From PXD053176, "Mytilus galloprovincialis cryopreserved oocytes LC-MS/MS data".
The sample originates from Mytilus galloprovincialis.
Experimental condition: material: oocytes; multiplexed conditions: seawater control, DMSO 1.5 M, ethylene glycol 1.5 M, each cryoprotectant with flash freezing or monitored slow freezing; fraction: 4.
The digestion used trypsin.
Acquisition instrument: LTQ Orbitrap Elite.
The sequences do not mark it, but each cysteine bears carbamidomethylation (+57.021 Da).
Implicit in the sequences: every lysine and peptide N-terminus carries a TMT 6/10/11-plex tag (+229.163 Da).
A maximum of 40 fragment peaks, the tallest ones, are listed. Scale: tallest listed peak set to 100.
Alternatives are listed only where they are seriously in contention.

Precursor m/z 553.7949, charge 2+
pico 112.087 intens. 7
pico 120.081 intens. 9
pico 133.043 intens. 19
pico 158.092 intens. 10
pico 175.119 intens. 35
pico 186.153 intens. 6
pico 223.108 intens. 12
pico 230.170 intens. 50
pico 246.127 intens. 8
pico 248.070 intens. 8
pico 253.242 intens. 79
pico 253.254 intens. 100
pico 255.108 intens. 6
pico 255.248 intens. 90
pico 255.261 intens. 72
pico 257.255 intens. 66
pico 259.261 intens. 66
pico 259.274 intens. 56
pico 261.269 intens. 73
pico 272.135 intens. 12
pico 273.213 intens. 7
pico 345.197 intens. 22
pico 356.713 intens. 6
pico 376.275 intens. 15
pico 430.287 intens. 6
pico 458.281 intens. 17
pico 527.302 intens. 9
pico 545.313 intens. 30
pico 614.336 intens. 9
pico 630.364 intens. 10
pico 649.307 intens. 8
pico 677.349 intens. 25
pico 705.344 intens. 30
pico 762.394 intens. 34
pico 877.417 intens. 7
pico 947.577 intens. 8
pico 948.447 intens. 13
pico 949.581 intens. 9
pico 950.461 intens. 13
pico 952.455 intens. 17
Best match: DLSCLNR (very high, 99%)
Modified residues: only the fixed ones
Chemical formula: C42[13C]4H80N13[15N]O15S
Theoretical neutral mass: 1105.5753 Da
Precursor mass error: -0.0 ppm
Matched intensity: 29%
Bond coverage: 5 of 6
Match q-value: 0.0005
From protein: Mitochondrial import inner membrane translocase subunit TIM50 (MGAL_10B025236, A0A8B6BG61)
Protein positions: 278-284
Taxon: Mytilus galloprovincialis
Neutral mass: 1105.575 Da
Order not fixed by the main ion series: L5-N6
Annotation:
imm(R-NH3)	112.087
imm(C(cam))	133.043
y1-NH3	158.092
y1	175.119
whole tag	230.170
y2-NH3	272.135
b1	345.197
a2	430.287
b2	458.281
b3-H2O	527.302
b3	545.313
y5	649.307
a4	677.349
b4	705.344
y6	762.394